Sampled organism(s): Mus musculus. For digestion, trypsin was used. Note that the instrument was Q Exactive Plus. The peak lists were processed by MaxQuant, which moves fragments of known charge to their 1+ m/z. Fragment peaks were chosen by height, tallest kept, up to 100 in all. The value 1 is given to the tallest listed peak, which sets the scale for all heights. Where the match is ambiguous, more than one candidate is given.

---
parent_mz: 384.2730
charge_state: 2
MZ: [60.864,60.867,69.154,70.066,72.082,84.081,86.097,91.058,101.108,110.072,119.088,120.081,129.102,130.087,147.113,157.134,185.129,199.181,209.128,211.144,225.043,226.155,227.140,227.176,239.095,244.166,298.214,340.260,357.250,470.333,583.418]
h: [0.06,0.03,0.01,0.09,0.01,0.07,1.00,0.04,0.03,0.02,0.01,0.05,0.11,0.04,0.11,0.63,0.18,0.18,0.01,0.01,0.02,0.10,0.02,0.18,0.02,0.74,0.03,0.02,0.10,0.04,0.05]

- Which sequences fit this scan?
  1. ALLIIPK (99%)

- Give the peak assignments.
  147.11 is y1, 244.17 is y2, 357.25 is y3, 470.33 is y4, 583.42 is y5, 185.13 is b2, 298.21 is b3, 129.10 is y1-H2O, 130.09 is y1-NH3, 226.16 is y2-H2O, 227.14 is y2-NH3, 157.13 is a2, 199.18 is internal-LL-CO, 211.14 is internal-IP, 227.18 is internal-LL, 340.26 is internal-LLI, 70.07 is imm P, 84.08 is imm K-NH3, 86.10 is imm L/I, 101.11 is imm K

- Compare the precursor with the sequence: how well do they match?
  Using the theoretical m/z of 384.2731, one obtains an error of -0.3 ppm.

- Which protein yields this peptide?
  T-complex protein 1 subunit zeta (Cct6a, P80317), residues 443 to 449 (shared; other genes: 1).

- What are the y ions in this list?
  y1, y2, y3, y4 and y5.